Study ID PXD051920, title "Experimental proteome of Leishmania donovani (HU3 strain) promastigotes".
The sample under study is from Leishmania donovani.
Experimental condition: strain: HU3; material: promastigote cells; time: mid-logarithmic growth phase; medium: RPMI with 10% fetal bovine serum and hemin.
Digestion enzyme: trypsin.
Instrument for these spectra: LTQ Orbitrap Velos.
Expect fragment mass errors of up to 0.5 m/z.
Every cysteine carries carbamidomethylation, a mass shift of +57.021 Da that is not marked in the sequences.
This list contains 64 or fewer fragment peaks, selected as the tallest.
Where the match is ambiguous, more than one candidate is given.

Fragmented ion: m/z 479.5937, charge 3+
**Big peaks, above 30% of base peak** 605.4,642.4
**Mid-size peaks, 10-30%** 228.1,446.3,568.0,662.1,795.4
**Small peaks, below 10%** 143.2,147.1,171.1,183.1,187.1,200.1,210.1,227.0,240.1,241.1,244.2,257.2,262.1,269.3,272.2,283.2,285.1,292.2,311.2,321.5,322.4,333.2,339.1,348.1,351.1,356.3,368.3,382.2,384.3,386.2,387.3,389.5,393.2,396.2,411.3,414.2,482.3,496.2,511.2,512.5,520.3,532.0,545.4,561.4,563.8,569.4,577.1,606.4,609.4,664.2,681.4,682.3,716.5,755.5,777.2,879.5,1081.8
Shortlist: {"GGLGEMHIPVLADK": "confident"}
PTMs: none
Formula: C63H105N17O19S
Theoretical neutral mass: 1435.7493 Da
Share of listed intensity explained: 73%
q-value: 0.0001
Fragment annotation: y11 2+ (605.4), y6 (642.4), b3 (228.1), y4 (446.3), b8 (795.4), y12 2+ (662.1), y10-H2O 2+ (568.0), a3 (200.1), b4 (285.1), b7 (682.3), y5 (545.4), a4 (257.2), b5 (414.2), b5-H2O (396.2), y3 (333.2), y9 2+ (512.5), y1 (147.1), y2-H2O (244.2), b10 2+ (496.2), y7 (755.5), y2 (262.1), b3-H2O (210.1)